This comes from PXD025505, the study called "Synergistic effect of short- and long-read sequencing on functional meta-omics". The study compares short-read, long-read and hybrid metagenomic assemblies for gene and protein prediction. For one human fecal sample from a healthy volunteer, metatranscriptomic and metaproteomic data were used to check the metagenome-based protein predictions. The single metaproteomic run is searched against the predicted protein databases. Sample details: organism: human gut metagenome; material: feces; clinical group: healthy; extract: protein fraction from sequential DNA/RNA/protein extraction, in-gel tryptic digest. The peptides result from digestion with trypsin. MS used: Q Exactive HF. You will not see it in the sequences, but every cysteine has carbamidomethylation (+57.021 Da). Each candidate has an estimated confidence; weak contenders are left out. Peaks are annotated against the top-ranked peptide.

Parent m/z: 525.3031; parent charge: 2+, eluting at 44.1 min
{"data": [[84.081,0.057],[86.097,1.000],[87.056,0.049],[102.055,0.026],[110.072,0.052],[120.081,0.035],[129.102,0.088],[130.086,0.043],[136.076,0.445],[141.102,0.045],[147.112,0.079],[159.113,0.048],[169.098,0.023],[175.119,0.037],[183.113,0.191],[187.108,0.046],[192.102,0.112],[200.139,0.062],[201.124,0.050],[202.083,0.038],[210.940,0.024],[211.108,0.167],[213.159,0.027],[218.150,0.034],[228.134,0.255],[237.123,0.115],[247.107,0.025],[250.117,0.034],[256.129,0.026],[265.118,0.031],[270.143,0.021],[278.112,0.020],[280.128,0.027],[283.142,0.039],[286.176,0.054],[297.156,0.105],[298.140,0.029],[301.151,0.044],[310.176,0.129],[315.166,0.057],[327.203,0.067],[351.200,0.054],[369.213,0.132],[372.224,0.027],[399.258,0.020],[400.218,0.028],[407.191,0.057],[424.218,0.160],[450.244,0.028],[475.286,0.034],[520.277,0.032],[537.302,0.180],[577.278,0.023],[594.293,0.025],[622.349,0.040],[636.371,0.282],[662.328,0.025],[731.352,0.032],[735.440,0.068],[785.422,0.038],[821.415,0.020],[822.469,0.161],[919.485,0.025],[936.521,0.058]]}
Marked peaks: y1 147.112 | y2 310.176 | y3 424.218 | y4 537.302 | y5 636.371 | y6 735.440 | y7 822.469 | y8 936.521 | b2 228.134 | b3 315.166 | y1-H2O 129.102 | y1-NH3 130.086 | y3-NH3 407.191 | y4-NH3 520.277 | y8-NH3 919.485 | b2-NH3 211.108 | b3-H2O 297.156 | b3-NH3 298.140 | a2 200.139 | internal SV-CO 159.113 | internal SV-H2O 169.098 | internal SV 187.108 | internal NS 202.083 | internal VL 213.159 | internal NY-CO 250.117 | internal NY 278.112 | internal NSV-H2O 283.142 | internal SVV 286.176 | internal NSV 301.151 | internal VLN 327.203 | internal SVVL 399.258 | internal NSVV 400.218 | imm K-NH3 84.081 | imm L/I 86.097 | imm N 87.056 | imm Y 136.076
Possible sequences:
1. LNSVVLNYK [confident, 99%]
Modifications: none
Monoisotopic mass: 1048.5917 Da
Intensity explained: 75%
Bonds covered: 8 of 8
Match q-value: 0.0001
Residues the ladder does not order: none